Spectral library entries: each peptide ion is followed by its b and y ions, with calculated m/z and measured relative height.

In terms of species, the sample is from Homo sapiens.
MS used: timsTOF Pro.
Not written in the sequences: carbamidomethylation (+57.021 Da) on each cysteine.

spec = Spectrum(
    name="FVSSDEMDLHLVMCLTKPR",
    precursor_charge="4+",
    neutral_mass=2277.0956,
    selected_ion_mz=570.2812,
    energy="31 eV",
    peaks=[(501.314, 60, "y4"), (581.248, 23, "b10^2"), (614.398, 13, "y5"), (627.844, 55, "y10^2"), (684.386, 54, "y11^2"), (774.429, 43, "y6"), (807.420, 42, "y13^2"), (905.470, 83, "y7"), (929.455, 100, "y15^2"), (1004.538, 47, "y8"), (1016.487, 71, "y17^2"), (1117.622, 35, "y9")]
)

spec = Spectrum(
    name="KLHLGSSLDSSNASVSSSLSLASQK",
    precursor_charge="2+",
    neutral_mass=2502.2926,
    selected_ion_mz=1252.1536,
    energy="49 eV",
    peaks=[(379.245, 100, "b3"), (492.329, 90, "b4"), (633.357, 53, "y6"), (920.505, 73, "y9"), (951.526, 50, "b9"), (1106.605, 64, "y11"), (1667.808, 73, "y17")]
)

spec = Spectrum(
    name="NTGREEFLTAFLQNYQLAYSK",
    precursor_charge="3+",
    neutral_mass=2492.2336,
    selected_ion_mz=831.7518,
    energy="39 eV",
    peaks=[(216.098, 23, "b2"), (234.145, 56, "y2"), (355.198, 28, "y6^2"), (397.208, 18, "y3"), (429.220, 18, "b4"), (468.245, 38, "y4"), (474.233, 20, "b8^2"), (524.757, 25, "b9^2"), (557.780, 33, "y9^2"), (558.263, 29, "b5"), (560.275, 38, "b10^2"), (581.329, 30, "y5"), (614.322, 19, "y10^2"), (633.809, 35, "b11^2"), (687.306, 35, "b6"), (687.856, 20, "y11^2"), (690.351, 34, "b12^2"), (709.388, 36, "y6"), (723.375, 12, "y12^2"), (754.381, 20, "b13^2"), (811.402, 23, "b14^2"), (834.374, 74, "b7"), (872.451, 57, "y7"), (892.934, 14, "b15^2"), (947.458, 67, "b8"), (986.494, 43, "y8"), (1013.505, 22, "b17^2"), (1048.506, 25, "b9"), (1049.024, 25, "b18^2"), (1114.553, 88, "y9"), (1119.543, 100, "b10"), (1139.579, 23, "y19^2"), (1190.103, 17, "y20^2"), (1227.637, 18, "y10"), (1266.611, 31, "b11"), (1374.705, 10, "y11"), (1379.695, 12, "b12"), (1445.742, 2, "y12"), (1546.790, 12, "y13")]
)

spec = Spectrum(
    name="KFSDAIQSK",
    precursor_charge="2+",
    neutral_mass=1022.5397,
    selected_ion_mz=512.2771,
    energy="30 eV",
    peaks=[(234.145, 67, "y2"), (362.203, 44, "y3"), (363.203, 61, "b3"), (475.287, 45, "y4"), (546.325, 88, "y5"), (549.267, 13, "b5"), (661.352, 43, "y6"), (748.384, 100, "y7"), (790.409, 31, "b7"), (877.441, 52, "b8"), (895.452, 14, "y8")]
)

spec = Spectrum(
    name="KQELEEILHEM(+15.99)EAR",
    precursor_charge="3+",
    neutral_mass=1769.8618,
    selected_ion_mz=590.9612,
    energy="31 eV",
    peaks=[(246.156, 60, "y2"), (394.671, 32, "y6^2"), (499.287, 34, "b4"), (507.755, 4, "y8^2"), (522.234, 32, "y4"), (572.277, 52, "y9^2"), (628.330, 26, "b5"), (636.798, 69, "y10^2"), (651.277, 60, "y5"), (757.373, 38, "b6"), (757.861, 100, "y12^2"), (788.336, 19, "y6"), (821.891, 18, "y13^2"), (870.457, 38, "b7"), (901.420, 21, "y7"), (983.541, 16, "b8"), (1014.504, 36, "y8"), (1143.546, 19, "y9"), (1272.589, 16, "y10")]
)

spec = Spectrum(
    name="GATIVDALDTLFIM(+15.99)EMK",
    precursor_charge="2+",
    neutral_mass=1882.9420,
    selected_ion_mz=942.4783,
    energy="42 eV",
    peaks=[(343.198, 53, "b4"), (442.266, 88, "b5"), (554.231, 63, "y4"), (628.330, 85, "b7"), (667.315, 41, "y5"), (814.384, 100, "y6"), (1028.516, 52, "y8"), (1143.542, 39, "y9"), (1256.626, 10, "y10"), (1330.725, 65, "b13"), (1442.691, 63, "y12")]
)

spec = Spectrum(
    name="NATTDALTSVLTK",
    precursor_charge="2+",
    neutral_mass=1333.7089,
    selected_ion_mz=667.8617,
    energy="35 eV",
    peaks=[(287.135, 67, "b3"), (361.245, 100, "y3"), (460.313, 52, "y4"), (503.210, 53, "b5"), (547.345, 65, "y5"), (574.247, 65, "b6"), (648.393, 79, "y6"), (687.331, 51, "b7"), (761.477, 67, "y7"), (788.378, 83, "b8"), (832.514, 41, "y8"), (947.541, 65, "y9"), (1048.589, 33, "y10"), (1149.636, 28, "y11"), (1220.673, 20, "y12")]
)

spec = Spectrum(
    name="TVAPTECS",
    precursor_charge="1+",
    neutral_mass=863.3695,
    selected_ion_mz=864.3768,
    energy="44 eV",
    peaks=[(266.081, 39, "y2"), (369.213, 21, "b4"), (395.123, 79, "y3"), (470.261, 24, "b5"), (593.224, 69, "y5"), (599.304, 100, "b6"), (664.261, 66, "y6"), (759.334, 20, "b7")]
)

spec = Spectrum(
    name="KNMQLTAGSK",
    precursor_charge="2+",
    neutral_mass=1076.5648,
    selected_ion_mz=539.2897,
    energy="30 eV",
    peaks=[(362.203, 45, "y4"), (463.251, 100, "y5"), (576.335, 52, "y6"), (615.328, 46, "b5"), (704.394, 49, "y7"), (716.376, 82, "b6"), (787.413, 35, "b7"), (835.434, 88, "y8"), (931.467, 33, "b9"), (949.477, 85, "y9")]
)

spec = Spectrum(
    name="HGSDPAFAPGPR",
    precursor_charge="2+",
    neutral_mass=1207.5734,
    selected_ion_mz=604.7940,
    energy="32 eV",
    peaks=[(397.147, 100, "b4"), (426.246, 77, "y4"), (497.283, 57, "y5"), (644.352, 51, "y6"), (783.342, 49, "b8"), (812.441, 39, "y8"), (1014.500, 46, "y10"), (1034.469, 7, "b11"), (1071.522, 56, "y11")]
)

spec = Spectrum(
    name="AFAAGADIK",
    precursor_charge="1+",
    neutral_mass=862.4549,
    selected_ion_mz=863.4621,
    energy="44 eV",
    peaks=[(290.150, 60, "b3"), (375.224, 85, "y3"), (418.208, 77, "b5"), (489.246, 73, "b6"), (503.282, 90, "y5"), (574.320, 85, "y6"), (604.273, 71, "b7"), (645.357, 100, "y7"), (717.357, 99, "b8"), (792.425, 45, "y8")]
)